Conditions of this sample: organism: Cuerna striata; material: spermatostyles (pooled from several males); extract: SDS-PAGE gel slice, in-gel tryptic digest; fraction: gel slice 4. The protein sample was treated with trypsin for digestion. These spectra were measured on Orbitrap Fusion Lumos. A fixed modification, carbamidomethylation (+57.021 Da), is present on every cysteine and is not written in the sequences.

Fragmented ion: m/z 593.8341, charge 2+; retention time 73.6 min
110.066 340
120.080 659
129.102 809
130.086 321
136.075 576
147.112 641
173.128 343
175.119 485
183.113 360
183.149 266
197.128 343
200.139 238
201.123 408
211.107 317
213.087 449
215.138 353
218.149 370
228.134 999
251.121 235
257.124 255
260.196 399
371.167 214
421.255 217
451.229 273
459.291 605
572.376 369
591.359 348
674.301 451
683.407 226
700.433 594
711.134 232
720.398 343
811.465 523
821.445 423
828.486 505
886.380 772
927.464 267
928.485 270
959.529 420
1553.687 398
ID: LNMQQLAQLK (prob. 99%)
Modifications: none; Elemental formula: C51H91N15O15S; Mass error: -0.3 ppm; Share of listed intensity explained: 44%; Bond coverage: 7 of 9; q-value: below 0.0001; Neutral mass: 1185.654 Da; Residues whose order the peaks leave open: L1-N2, A7-Q8
Ion assignments: y1 = 147.11 | y2 = 260.20 | y4 = 459.29 | y5 = 572.38 | y6 = 700.43 | y7 = 828.49 | y8 = 959.53 | b2 = 228.13 | b8 = 927.46 | y1-H2O = 129.10 | y1-NH3 = 130.09 | y6-NH3 = 683.41 | y7-NH3 = 811.47 | b2-NH3 = 211.11 | a2 = 200.14